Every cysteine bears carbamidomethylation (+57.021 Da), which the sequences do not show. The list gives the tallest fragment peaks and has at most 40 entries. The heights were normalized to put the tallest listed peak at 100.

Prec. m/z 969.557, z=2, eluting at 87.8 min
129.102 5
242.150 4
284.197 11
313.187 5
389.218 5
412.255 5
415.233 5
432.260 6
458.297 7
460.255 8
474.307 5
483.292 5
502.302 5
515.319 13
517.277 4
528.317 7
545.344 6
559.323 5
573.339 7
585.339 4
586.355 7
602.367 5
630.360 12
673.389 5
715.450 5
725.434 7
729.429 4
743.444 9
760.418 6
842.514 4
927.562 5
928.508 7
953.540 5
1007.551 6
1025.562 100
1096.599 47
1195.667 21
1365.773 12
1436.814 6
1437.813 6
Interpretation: GLLFAAGLVAPPASSAGPLTK
Assignment confidence: near certain
Formula: C90H148N22O25
Share of listed intensity explained: 83%
Taxon: Phaffia rhodozyma
Precursor neutral mass: 1937.099 Da
Order not fixed by the main ion series: G1-L3, F4-A5, P12-A13, P18-K21
Fragment matches:
129.102 5 y1-H2O
242.150 4 int. AGL
284.197 11 b3
313.187 5 int. AAGL
389.218 5 ?
412.255 5 ?
415.233 5 ?
432.260 6 ?
458.297 7 y4
460.255 8 ?
474.307 5 a5
483.292 5 ?
502.302 5 b5
515.319 13 y5
517.277 4 ?
528.317 7 ?
545.344 6 a6
559.323 5 ?
573.339 7 b6
585.339 4 ?
586.355 7 y6
602.367 5 a7
630.360 12 b7
673.389 5 y7
715.450 5 a8
725.434 7 b8-H2O
729.429 4 ?
743.444 9 b8
760.418 6 y8
842.514 4 b9
927.562 5 ?
928.508 7 y10
953.540 5 ?
1007.551 6 y11-H2O
1025.562 100 y11
1096.599 47 y12
1195.667 21 y13
1365.773 12 y15
1436.814 6 y16
1437.813 6 y16 iso1

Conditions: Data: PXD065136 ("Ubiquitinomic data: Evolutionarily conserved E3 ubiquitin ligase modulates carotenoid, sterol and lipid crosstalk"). The origin of the sample is Phaffia rhodozyma. Sample conditions: strain: CBS 6938; material: cells; time: 12 h culture; extract: K-ε-GG ubiquitin remnant peptide enrichment. Proteolysis: trypsin. MS instrument: Q Exactive HF-X | fragmentation: HCD.